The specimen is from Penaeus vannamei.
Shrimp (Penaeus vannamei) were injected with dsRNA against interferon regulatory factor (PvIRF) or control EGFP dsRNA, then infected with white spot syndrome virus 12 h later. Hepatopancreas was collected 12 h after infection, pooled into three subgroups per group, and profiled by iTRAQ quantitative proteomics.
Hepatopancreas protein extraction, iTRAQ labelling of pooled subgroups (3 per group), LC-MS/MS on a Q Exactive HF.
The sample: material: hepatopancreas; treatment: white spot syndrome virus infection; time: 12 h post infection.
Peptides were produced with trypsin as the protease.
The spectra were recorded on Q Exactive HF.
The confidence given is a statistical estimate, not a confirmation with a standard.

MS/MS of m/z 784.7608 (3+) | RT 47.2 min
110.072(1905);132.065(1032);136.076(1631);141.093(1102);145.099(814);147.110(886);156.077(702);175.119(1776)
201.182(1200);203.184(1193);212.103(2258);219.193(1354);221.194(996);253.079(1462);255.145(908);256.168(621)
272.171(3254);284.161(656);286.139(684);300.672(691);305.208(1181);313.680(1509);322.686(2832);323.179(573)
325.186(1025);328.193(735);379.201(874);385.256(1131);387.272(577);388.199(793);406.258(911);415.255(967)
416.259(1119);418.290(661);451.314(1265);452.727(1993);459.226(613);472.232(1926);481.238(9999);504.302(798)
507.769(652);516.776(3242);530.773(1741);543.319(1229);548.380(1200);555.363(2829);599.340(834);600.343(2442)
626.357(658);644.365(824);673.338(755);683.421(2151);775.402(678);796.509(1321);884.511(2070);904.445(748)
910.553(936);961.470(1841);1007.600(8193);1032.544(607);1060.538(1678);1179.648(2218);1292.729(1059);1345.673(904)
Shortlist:
- [iTRAQ8plex]-THTMEGVIGDPNLQGIIPR (confident)
Modified residues: an iTRAQ 8-plex tag on the N-terminus; Precursor mass error: +1.3 ppm; Explained intensity: 66%; Source protein: Kinesin-like protein (C7M84_001927, A0A423TSE4); Location: 100-118; Protein's organism: Penaeus vannamei; Precursor neutral mass: 2351.261 Da; Stretches of unproven order: G9-D10, G15-I16
Peaks accounted for:
110.072	imm(H)
175.119	y1
212.103	internal PN
255.145	y2-17
272.171	y2
286.139	internal EGV
313.680	b3-18^2
322.686	b3^2
325.186	internal PNL
379.201	b4-18^2
385.256	y3
406.258	b1
452.727	b5^2
472.232	b6-18^2
481.238	b6^2
504.302	y9^2
530.773	b7^2
543.319	b2
555.363	y5
626.357	b3-18
644.365	b3
673.338	b10^2
683.421	y6
775.402	b4
796.509	y7
904.445	b5
910.553	y8
961.470	b6
1007.600	y9
1032.544	b17-17^2
1060.538	b7
1179.648	y11
1292.729	y12
1345.673	b10